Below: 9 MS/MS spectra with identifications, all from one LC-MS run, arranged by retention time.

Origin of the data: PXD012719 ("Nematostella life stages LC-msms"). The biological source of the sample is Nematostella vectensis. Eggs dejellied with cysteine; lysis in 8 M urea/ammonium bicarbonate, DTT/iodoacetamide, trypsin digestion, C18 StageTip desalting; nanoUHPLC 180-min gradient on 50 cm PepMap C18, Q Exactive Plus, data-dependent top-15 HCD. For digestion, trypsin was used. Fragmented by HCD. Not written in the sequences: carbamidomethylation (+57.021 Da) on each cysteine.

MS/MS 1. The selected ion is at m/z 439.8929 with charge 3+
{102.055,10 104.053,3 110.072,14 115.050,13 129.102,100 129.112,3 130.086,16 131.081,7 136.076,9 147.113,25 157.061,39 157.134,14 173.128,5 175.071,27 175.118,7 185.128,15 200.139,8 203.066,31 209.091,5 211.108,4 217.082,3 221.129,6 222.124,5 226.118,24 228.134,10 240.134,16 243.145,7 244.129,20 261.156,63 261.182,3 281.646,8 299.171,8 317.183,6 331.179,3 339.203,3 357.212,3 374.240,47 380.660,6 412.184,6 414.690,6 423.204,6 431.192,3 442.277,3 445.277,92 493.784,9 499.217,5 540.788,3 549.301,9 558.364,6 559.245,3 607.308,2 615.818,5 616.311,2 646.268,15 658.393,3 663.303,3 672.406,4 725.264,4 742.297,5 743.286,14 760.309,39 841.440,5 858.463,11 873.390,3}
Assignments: 129.102 y1-H2O, 445.277 y4, 261.156 y2, 374.240 y3, 760.309 b7, 203.066 b2, 175.071 a2, 147.113 y1, 244.129 y2-NH3, 130.086 y1-NH3, 646.268 b6, 185.128 internal IA, 157.134 internal IA-CO, 743.286 b7-NH3, 858.463 y8, 102.055 E immonium, 228.134 internal NI, 493.784 y9++, 549.301 y10-H2O++, 299.171 internal NIA, 200.139 internal NI-CO, 131.081 y2++, 243.145 y2-H2O, 558.364 y5, 380.660 b7++, 742.297 b7-H2O, 841.440 y8-NH3, 499.217 b5-H2O, 615.818 y11++, 672.406 y6, 357.212 y3-NH3, 873.390 b8, 607.308 y11-NH3++
Call: SDEKGENIALNK 0.99
PTMs: none | Species: Nematostella vectensis

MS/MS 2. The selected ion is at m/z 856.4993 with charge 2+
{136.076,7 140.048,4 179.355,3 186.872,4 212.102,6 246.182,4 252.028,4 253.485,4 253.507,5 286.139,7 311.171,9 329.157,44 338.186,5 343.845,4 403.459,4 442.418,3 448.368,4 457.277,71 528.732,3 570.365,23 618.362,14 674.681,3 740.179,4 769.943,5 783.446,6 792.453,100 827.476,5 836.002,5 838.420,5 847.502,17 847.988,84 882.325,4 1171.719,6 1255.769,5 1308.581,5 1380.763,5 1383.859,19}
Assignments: 847.988 precursor-NH3++, 329.157 b3, 1383.859 y13, 847.502 precursor-H2O++, 618.362 y5, 286.139 internal GDI, 783.446 b15++, 769.943 y15-NH3++, 246.182 y2
Call: RGDIVVAGIGRPQFVK 0.90
PTMs: none | Species: Nematostella vectensis

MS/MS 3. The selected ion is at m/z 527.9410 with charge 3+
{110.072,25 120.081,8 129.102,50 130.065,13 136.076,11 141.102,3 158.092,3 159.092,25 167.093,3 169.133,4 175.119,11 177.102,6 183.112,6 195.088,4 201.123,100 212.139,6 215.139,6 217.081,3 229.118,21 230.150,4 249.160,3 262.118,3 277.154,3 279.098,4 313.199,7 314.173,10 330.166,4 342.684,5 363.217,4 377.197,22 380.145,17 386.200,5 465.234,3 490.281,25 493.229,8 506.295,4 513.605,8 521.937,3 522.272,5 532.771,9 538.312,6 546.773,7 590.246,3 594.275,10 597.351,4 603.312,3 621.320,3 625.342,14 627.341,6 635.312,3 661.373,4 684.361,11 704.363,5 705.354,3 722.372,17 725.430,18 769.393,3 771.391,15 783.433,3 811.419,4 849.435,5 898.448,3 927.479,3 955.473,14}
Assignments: 490.281 y4, 110.072 H immonium, 159.092 W immonium, 377.197 y3, 955.473 b8, 175.119 y1, 136.076 Y immonium, 314.173 y5++, 546.773 b9++, 627.341 y5, 704.363 b12++, 522.272 precursor-NH3+++, 521.937 precursor-H2O+++, 603.312 b10++, 927.479 a8, 158.092 y1-NH3
Call: IVAHAWYNHIAMR 0.90
PTMs: none | Species: Nematostella vectensis

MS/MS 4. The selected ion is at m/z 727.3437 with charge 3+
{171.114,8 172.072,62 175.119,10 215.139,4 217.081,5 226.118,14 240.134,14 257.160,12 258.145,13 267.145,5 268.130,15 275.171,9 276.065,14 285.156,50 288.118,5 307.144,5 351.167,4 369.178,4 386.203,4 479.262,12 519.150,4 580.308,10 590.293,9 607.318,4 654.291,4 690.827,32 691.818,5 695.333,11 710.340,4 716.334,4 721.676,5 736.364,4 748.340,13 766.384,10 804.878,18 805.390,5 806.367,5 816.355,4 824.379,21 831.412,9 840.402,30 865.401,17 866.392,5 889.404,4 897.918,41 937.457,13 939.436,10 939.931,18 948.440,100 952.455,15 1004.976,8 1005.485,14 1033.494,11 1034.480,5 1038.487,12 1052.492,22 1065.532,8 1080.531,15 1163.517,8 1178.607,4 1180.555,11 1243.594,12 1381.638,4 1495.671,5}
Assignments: 948.440 y16++, 172.072 b2, 285.156 b3, 897.918 y15++, 690.827 y11++, 840.402 y14++, 939.931 y16-NH3++, 804.878 y13++, 865.401 y7, 1080.531 y9, 268.130 b3-NH3, 240.134 y4++, 1005.485 y17++ M+1, 748.340 y12++, 258.145 y2-NH3, 257.160 a3, 479.262 y4, 1243.594 y10, 1033.494 y18++, 939.436 y16-H2O++, 590.293 y5-NH3, 275.171 y2, 1004.976 y17++, 171.114 internal GL, 217.081 internal TD, 267.145 b3-H2O, 288.118 internal TDA, 721.676 precursor-NH3+++, 1495.671 y12, 889.404 y15-NH3++, 736.364 y6, 369.178 b4-NH3, 386.203 b4, 607.318 y5, 215.139 internal LT
Call: NGLTDAIDHYSKEEQGFQK 0.99
PTMs: none | Species: Nematostella vectensis
Another precursor seems to contribute: DCQDIEDLYER [z=2] - 175.119 y1, 276.065 b2, 519.150 b4, 580.308 y4, 695.333 y5, 824.379 y6, 937.457 y7, 1052.492 y8, 1180.555 y9

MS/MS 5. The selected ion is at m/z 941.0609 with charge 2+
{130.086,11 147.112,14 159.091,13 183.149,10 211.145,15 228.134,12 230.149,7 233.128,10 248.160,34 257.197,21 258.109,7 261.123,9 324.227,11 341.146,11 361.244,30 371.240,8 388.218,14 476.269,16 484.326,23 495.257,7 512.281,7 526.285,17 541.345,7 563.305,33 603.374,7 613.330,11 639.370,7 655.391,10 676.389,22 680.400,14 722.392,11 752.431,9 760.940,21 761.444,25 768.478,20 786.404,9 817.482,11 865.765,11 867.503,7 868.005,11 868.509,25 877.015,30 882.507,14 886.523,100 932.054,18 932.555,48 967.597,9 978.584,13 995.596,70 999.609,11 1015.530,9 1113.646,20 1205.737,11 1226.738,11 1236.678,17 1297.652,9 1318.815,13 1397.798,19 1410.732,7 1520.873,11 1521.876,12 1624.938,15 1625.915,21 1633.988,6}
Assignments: 886.523 y8, 995.596 b10, 932.555 precursor-NH3++, 248.160 y2, 563.305 y5, 361.244 y3, 877.015 y17++, 761.444 b15++ M+1, 868.509 y8-H2O, 484.326 b5, 676.389 y6, 760.940 b15++, 257.197 b2, 768.478 b8, 1113.646 y10, 1397.798 y13, 932.054 precursor-H2O++, 526.285 internal PILSD, 476.269 y4, 211.145 internal IP, 1624.938 y16, 882.507 b9, 147.112 y1, 1318.815 b13, 978.584 b10-NH3, 1521.876 b15 M+1, 228.134 internal NI, 999.609 y9, 130.086 y1-NH3, 868.005 b17++, 817.482 b16++, 324.227 internal IPI, 1520.873 b15, 1205.737 b12, 1226.738 y11, 183.149 internal IP-CO, 655.391 b7, 752.431 b15-NH3++, 371.240 b4, 639.370 internal PILSDL, 230.149 y2-H2O, 603.374 b12++, 541.345 b6, 1633.988 b16
Call: KKGGIGNINIPILSDLTK 0.99
PTMs: none | Species: Nematostella vectensis

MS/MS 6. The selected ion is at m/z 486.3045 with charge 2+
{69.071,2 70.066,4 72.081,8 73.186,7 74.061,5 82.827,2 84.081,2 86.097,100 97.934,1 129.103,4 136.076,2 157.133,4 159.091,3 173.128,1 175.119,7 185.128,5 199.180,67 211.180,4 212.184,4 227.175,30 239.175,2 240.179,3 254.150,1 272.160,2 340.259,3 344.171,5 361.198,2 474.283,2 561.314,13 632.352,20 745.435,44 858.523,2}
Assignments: 86.097 L/I immonium, 199.180 a2, 745.435 y6, 227.175 b2, 632.352 y5, 561.314 y4, 175.119 y1, 344.171 y2-NH3, 185.128 internal LA, 157.133 internal LA-CO, 159.091 W immonium, 340.259 b3, 361.198 y2, 858.523 y7, 474.283 y3, 272.160 internal LAS, 254.150 internal LAS-H2O
Call: LILASIWR 0.99
PTMs: none | Species: Nematostella vectensis

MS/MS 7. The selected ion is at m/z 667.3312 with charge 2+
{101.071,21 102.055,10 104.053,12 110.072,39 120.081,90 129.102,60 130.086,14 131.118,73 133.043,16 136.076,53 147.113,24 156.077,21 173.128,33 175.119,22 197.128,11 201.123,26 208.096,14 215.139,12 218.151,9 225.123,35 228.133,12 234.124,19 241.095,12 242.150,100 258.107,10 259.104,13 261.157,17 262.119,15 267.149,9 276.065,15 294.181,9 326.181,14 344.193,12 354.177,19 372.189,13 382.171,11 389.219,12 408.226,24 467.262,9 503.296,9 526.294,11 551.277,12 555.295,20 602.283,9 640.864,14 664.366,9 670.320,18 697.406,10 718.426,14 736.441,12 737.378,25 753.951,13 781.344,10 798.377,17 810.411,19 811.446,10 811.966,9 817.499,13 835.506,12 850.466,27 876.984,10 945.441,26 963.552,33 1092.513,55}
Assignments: 242.150 b2, 120.081 F immonium, 129.102 y1-H2O, 1092.513 y8, 225.123 b2-NH3, 945.441 y7, 147.113 y1, 408.226 y3, 101.071 Q immonium, 555.295 y4, 670.320 y5, 798.377 y6, 130.086 y1-NH3, 372.189 b3-NH3, 389.219 b3, 781.344 y6-NH3, 294.181 y2
Call: LQFFQDFNFK 0.99
PTMs: none | Species: Nematostella vectensis

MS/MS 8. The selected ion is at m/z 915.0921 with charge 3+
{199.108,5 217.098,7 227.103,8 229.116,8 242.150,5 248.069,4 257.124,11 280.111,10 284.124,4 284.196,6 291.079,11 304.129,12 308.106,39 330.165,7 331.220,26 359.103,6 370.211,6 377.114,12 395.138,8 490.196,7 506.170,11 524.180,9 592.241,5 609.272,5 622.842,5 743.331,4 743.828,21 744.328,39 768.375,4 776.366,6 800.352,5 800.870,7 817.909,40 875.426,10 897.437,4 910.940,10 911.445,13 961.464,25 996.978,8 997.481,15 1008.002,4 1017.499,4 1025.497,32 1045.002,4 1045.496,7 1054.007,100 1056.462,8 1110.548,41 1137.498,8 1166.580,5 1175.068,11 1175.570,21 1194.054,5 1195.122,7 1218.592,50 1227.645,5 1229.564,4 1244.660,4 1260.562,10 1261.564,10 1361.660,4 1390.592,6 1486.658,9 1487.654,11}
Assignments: 1054.007 y19++, 1218.592 y22++, 1110.548 y20++, 817.909 y13++, 308.106 b2, 1025.497 y18++, 331.220 y2, 961.464 y16++, 1175.570 y21++ M+1, 997.481 y17++ M+1, 911.445 y15++ M+1, 377.114 internal CSE, 506.170 b4-H2O, 1175.068 y21++, 875.426 y14++, 280.111 a2, 910.940 y15++, 524.180 b4, 996.978 y17++, 395.138 b3, 1045.496 y19-NH3++, 490.196 internal CSEL, 330.165 internal SEL, 776.366 y6-NH3, 359.103 internal CSE-H2O, 622.842 y10++, 242.150 internal LQ, 1227.645 y10-NH3, 248.069 internal CS, 1045.002 y19-H2O++, 768.375 y12++
Call: FCSELGGATADVMCPILQFEADRR 0.99
PTMs: only the fixed ones | Species: Nematostella vectensis

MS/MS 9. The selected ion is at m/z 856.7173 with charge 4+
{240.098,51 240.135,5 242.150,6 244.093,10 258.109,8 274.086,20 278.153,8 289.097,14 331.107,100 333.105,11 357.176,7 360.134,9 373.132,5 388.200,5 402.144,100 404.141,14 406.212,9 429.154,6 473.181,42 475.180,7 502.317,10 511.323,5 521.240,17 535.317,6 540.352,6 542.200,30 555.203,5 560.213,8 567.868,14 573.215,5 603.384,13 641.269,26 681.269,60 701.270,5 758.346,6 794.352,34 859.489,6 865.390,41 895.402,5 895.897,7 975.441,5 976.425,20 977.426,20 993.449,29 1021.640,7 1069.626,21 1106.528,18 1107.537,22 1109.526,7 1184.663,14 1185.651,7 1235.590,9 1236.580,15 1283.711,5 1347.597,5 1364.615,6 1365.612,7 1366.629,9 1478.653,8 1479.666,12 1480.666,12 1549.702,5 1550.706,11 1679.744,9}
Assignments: 1069.626 y9, 567.868 b11++, 1184.663 y10, 603.384 b12++, 502.317 b10-H2O++, 1021.640 b10, 859.489 y7, 535.317 y9++, 540.352 b5, 1283.711 y11, 511.323 b10++
Call: LANKIPVVSVIAIM[+15.9949]GTTEESAVDPLTDILELR 0.90
PTMs: oxidation on M14